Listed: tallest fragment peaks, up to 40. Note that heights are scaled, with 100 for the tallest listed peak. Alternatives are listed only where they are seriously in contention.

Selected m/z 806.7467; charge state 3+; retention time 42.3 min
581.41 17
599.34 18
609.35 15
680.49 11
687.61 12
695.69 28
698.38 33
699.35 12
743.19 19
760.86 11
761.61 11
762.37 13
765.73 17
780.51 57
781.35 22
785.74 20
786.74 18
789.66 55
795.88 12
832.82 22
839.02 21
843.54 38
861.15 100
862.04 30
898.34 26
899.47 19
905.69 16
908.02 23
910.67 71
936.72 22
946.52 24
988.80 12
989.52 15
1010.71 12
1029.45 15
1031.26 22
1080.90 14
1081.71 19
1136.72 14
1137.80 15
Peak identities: {"y(5)": 609.35, "y(8) +GMT": 898.34, "y(9) +M": 1029.45, "y(16)²⁺": 861.15, "y(17)²⁺ +V": 910.67, "y(19)²⁺ +TV": 1010.71, "b(6)": 599.34, "b(7) +V": 698.38, "b(14)²⁺": 695.69, "b(15)²⁺ +M": 760.86, "b(16)²⁺ +G": 789.66, "b(18)²⁺ +MT": 905.69, "b(22)²⁺": 1136.72, "b(6)-H2O": 581.41, "b(16)-H2O²⁺": 780.51, "b(7) 13C": 699.35}
Best hit: GIDLTVVGPEVPLVMGMTDAFEK, probability 0.90
Formula: C108H176N24O34S2
Calculated mass: 2417.2222 Da
Precursor mass error: -1.6 ppm
Explained intensity: 52%
Bond coverage: 8 of 22
Residues the ladder does not order: G1-L4, T5-V6, G8-V14, M17-T18, D19-E22

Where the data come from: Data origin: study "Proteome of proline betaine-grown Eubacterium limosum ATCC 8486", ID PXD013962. Source organism: Eubacterium limosum. The study asks which enzymes let the human gut acetogen Eubacterium limosum demethylate proline betaine to N-methyl proline. Cells grown on defined medium with proline betaine were profiled by proteomics, and the proteomes were compared with lactate-grown cells to find the proline betaine:tetrahydrofolate methyltransferase system. Sample details: strain: ATCC 8486; material: cells; medium: defined medium with 50 mM proline betaine; treatment: growth substrate proline betaine. The sample was digested using trypsin. The experiment used Orbitrap Fusion as its mass spectrometer. The fragment scans are low resolution (about ±0.5 m/z).